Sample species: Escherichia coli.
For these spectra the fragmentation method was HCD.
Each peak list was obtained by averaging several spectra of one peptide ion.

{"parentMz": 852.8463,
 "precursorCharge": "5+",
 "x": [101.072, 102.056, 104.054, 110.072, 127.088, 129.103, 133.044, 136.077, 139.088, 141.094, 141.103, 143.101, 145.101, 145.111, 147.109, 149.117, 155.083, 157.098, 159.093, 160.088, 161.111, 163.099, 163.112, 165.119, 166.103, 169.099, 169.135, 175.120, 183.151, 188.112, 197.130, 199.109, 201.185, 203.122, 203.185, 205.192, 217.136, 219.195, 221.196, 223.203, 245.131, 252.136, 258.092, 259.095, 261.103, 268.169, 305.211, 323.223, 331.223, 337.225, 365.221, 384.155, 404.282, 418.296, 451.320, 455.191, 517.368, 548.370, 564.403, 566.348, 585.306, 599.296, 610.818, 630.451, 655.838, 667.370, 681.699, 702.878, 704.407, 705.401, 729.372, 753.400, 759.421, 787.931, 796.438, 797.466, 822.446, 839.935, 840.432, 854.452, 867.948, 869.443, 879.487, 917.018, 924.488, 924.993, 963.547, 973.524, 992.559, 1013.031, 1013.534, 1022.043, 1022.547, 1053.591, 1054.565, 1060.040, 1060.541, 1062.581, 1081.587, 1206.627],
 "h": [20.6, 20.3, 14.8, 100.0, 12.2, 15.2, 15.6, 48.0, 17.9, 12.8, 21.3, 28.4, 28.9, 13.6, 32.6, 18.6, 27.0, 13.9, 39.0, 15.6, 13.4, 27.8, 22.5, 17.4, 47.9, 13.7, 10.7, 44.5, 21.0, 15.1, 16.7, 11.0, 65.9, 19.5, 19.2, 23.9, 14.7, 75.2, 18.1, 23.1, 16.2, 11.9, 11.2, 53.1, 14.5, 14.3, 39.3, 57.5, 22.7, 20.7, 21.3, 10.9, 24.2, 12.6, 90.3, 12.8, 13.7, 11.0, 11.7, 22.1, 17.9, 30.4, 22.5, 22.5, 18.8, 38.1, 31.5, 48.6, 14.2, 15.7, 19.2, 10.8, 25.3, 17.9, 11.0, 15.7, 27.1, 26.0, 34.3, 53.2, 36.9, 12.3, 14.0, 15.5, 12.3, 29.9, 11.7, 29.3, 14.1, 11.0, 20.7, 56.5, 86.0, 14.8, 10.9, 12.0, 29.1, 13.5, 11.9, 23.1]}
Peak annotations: 175.120 -> y1 +R; 331.223 -> y2 +R; 839.935 -> y14²⁺; 924.993 -> y16²⁺ +GI; 973.524 -> y17²⁺ +P; 1022.043 -> y18²⁺ +P; 681.699 -> y18³⁺; 404.282 -> b1 +(+304.21)-V; 610.818 -> b9²⁺; 667.370 -> b10²⁺ +L; 702.878 -> b11²⁺ +A; 759.421 -> b12²⁺ +L; 787.931 -> b13²⁺ +G; 867.948 -> b14²⁺ +C(+57.02); 924.488 -> b15²⁺ +I; 1060.040 -> b18²⁺ +VDG; 1206.627 -> b21²⁺ +VPP; 1013.031 -> y18-H2O²⁺; 1013.534 -> y18-NH3²⁺; 1062.581 -> y19-H2O²⁺; 1022.547 -> b17-H2O²⁺; 252.136 -> internal-PPG; 268.169 -> internal-PGI; 365.221 -> internal-PPGI; 101.072 -> imm. Q; 102.056 -> imm. E; 110.072 -> imm. H; 133.044 -> imm. C(cam); 305.211 -> cleaved tag; 840.432 -> y14²⁺ 13C; 1060.541 -> b18²⁺ 13C
First choice: (+304.21)-VTTFGESHGLALGC(+57.02)IVDGVPPGIPLTEADLQHDLDRR [0.90]
Modifications: an iTRAQ 8-plex tag on the N-terminus and carbamidomethylation on C14; Molecular formula: C179[13C]7H299N52[15N]O59S; Calculated mass: 4259.1952 Da; Protein match: Chorismate synthase (aroC, P12008); Location: 12-48; Order not fixed by the main ion series: T2-G9, V16-G18, G22-I23, P24-D35